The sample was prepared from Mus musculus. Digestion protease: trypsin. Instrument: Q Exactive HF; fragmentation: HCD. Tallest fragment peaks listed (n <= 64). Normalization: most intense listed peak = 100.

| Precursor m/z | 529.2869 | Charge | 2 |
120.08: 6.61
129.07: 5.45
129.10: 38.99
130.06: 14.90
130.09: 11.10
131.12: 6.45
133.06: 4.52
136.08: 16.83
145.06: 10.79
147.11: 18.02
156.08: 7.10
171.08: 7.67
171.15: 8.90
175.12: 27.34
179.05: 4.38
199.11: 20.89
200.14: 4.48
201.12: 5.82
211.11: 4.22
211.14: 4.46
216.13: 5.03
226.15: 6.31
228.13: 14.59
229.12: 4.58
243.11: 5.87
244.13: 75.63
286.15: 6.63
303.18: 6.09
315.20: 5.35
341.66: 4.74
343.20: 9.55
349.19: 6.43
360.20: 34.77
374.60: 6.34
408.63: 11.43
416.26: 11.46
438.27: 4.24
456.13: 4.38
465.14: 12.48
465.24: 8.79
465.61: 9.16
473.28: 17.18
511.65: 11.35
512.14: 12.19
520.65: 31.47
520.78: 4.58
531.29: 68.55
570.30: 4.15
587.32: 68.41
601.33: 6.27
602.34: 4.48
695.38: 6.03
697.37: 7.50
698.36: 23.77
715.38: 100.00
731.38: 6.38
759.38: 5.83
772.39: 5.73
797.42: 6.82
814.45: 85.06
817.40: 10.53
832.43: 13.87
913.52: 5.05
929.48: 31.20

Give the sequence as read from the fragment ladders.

The neutral mass of the precursor (m/z 529.2869, 2+) is 1056.559 Da.

y ladder, read from the C-terminal end, beginning with water plus a proton (19.018):
y1 175.12: +156.10 = R
y2 303.18: +128.06 = Q
y3 360.20: +57.02 = G
y4 473.28: +113.08 = L/I
y5 587.32: +114.04 = N
y6 715.38: +128.06 = Q
y7 814.45: +99.07 = V
y8 913.52: +99.07 = V
Remaining mass between the last y ion and MH+: 144.05 = a gap that fits G + S (order open)

b series, N-terminal end first, starting from the mass of a proton (1.007):
b2 145.06: +144.05 = a gap that fits G + S (order open)
b3 244.13: +99.07 = V
b4 343.20: +99.07 = V

From these steps alone: <gap 144.05>VVQNLGQR. Any L could be I.

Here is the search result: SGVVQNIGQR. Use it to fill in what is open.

Gap 144.05 -> SG (144.053)
Calculated mass 1056.568 Da; observed 1056.559 Da.

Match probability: 99%
Ion assignments: b2 at 145.06, y1 at 175.12, internal VQ-CO at 200.14, a3 at 216.13, internal VQ at 228.13, internal QN at 243.11, b3 at 244.13, y2-NH3 at 286.15, y2 at 303.18, a4 at 315.20, b4 at 343.20, y3 at 360.20, y4 at 473.28, p-NH3++ at 520.78, y5-NH3 at 570.30, y5 at 587.32, y6-NH3 at 698.36, y6 at 715.38, y7-NH3 at 797.42, y7 at 814.45, y8 at 913.52